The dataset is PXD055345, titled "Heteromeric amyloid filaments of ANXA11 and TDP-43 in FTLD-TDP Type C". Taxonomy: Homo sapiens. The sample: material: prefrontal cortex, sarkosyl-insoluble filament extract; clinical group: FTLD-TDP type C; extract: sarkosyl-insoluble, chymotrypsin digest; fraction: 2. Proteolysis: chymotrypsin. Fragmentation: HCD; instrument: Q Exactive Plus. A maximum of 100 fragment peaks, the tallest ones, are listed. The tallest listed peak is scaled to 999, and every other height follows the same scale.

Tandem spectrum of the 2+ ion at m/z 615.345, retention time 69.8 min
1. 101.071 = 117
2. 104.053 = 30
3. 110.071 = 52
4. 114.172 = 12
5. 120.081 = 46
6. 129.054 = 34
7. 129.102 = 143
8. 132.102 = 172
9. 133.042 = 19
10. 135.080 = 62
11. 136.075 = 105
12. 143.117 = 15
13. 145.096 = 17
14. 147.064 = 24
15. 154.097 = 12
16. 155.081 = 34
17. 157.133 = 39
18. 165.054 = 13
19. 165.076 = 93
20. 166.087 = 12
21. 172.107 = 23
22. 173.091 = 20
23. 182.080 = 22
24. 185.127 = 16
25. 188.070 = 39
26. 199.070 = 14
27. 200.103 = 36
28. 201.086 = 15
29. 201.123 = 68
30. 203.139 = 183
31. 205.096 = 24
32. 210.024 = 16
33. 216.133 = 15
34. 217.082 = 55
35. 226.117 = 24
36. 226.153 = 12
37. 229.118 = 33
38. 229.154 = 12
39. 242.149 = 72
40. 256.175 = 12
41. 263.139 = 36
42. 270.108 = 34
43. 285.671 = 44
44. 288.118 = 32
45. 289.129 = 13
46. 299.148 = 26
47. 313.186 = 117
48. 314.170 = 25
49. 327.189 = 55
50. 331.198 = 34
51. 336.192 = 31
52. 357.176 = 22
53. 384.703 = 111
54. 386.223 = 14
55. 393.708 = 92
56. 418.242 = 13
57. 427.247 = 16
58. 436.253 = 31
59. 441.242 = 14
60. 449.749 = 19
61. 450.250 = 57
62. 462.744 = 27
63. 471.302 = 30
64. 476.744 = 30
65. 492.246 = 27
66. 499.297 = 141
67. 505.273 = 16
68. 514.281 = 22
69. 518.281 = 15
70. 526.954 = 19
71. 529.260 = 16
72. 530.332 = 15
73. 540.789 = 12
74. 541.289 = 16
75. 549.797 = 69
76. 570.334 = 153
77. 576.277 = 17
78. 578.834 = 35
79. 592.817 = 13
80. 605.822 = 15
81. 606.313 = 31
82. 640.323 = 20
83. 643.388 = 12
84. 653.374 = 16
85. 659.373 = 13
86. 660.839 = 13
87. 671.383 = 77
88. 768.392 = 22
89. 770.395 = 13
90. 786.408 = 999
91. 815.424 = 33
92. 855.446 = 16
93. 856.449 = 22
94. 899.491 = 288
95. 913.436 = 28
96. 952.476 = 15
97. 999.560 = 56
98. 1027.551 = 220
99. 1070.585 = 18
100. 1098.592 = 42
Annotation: 132.10 = y(1), 203.14 = y(2), 331.20 = y(3), 256.18 = b(2), 499.30 = b(5), 570.33 = b(6), 285.67 = b(6)++, 671.38 = b(7), 336.19 = b(7)++, 786.41 = b(8), 393.71 = b(8)++, 899.49 = b(9), 450.25 = b(9)++, 1027.55 = b(10), 514.28 = b(10)++, 1098.59 = b(11), 549.80 = b(11)++, 185.13 = y(2)-H2O, 313.19 = y(3)-H2O, 314.17 = y(3)-NH3, 653.37 = b(7)-H2O, 327.19 = b(7)-H2O++, 768.39 = b(8)-H2O, 384.70 = b(8)-H2O++, 441.24 = b(9)-H2O++, 505.27 = b(10)-H2O++, 540.79 = b(11)-H2O++, 471.30 = a(5), 643.39 = a(7), 999.56 = a(10), 145.10 = internal AT-CO, 155.08 = internal AT-H2O, 172.11 = internal QA-CO, 173.09 = internal AT, 199.07 = internal TD-H2O, 200.10 = internal QA, 201.12 = internal DI-CO, 217.08 = internal TD, 229.12 = internal DI, 242.15 = internal IQ, 270.11 = internal ATD-H2O, 288.12 = internal ATD, 357.18 = internal DIQ, 101.07 = Q immonium
Sequence: RVSGVATDIQAL, secure
Modified residues: none
Calculated mass: 1228.6776 Da
Matched intensity: 71%
Backbone bonds with an ion: 8 of 11
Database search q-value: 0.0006
From protein: Breakpoint cluster region protein (BCR, P11274)
Protein positions: 1090-1101
Observed mass: 1228.675 Da
Order taken from the database: R1-V2, S3-V5